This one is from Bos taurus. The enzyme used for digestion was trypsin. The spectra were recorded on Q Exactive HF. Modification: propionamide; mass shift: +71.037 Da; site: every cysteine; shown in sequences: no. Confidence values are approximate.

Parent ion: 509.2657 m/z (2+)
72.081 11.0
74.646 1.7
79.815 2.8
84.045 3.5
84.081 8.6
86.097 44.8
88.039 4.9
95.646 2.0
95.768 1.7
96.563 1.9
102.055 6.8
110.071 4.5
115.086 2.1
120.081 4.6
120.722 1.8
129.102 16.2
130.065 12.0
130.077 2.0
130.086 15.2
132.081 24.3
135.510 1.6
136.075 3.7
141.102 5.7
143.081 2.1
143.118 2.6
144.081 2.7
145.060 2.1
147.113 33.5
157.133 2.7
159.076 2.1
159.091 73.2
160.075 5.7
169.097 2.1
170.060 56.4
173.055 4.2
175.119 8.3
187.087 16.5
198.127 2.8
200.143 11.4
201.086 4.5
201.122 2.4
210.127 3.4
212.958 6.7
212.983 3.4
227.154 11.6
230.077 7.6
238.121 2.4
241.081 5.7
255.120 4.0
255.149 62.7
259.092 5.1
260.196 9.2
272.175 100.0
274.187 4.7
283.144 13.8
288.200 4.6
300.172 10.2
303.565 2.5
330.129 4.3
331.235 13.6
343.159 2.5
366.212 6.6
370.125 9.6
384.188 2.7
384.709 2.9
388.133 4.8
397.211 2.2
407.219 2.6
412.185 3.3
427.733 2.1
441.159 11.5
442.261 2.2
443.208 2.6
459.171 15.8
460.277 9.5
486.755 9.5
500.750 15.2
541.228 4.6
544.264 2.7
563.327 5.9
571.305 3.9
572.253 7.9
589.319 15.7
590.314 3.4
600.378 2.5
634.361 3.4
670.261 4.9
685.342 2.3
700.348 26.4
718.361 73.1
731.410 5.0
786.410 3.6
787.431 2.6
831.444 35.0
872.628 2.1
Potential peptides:
1. WIEEEAIK (prob. 0.99)
Molecular formula: C47H72N10O15 | Theoretical neutral mass: 1016.5179 Da | Mass error: -1.0 ppm | Intensity explained: 57% | Cleavages seen: 7 of 7 | Protein match: Dimethylglycine dehydrogenase (DMGDH, F1MDJ6) | Neutral mass: 1016.517 Da | Order not shown by the fragments: none
Explained peaks: immonium E-H2O = 84.045, immonium K-NH3 = 84.081, immonium L/I = 86.097, immonium E = 102.055, y1-H2O = 129.102, y1-NH3 = 130.086, y1 = 147.113, immonium W = 159.091, internal-EA = 201.086, internal-EE-H2O = 241.081, internal-EE = 259.092, y2 = 260.196, a2 = 272.175, b2 = 300.172, internal-EEA = 330.129, y3 = 331.235, internal-EEE-H2O = 370.125, internal-EEE = 388.133, y7-H2O++ = 407.219, y4-H2O = 442.261, internal-EEEA = 459.171, y4 = 460.277, precursor-NH3++ = 500.750, y5-H2O = 571.305, y5 = 589.319, y6-H2O = 700.348, y6 = 718.361, y7 = 831.444